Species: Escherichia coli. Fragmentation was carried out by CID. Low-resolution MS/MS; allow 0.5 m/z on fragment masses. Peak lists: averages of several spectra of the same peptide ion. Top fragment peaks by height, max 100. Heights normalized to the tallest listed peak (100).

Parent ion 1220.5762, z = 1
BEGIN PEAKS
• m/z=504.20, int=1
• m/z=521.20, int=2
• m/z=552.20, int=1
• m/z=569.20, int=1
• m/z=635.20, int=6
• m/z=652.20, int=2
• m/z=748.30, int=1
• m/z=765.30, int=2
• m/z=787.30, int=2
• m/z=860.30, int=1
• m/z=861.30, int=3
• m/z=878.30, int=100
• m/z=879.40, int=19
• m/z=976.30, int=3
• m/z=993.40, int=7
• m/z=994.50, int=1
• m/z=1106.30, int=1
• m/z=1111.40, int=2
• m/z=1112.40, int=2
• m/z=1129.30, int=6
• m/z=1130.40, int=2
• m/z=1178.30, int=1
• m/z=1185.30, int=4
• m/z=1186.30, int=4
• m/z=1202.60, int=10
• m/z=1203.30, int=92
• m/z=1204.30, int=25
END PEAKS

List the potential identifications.
* NLDLIMGC[+57.0215]ER: almost certain, 99%

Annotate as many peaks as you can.
  521.20 y4
  878.30 y7
  993.40 y8
  1202.60 precursor-H2O
  879.40 y7 isotope
  994.50 y8 isotope

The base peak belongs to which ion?
That peak, m/z 878.30, is y7: the last 7 residues (LIMGCER), charge 1+.

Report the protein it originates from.
Septum site-determining protein MinD (minD, P0AEZ3), residues 45 to 54.

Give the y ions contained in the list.
y4, y7 and y8.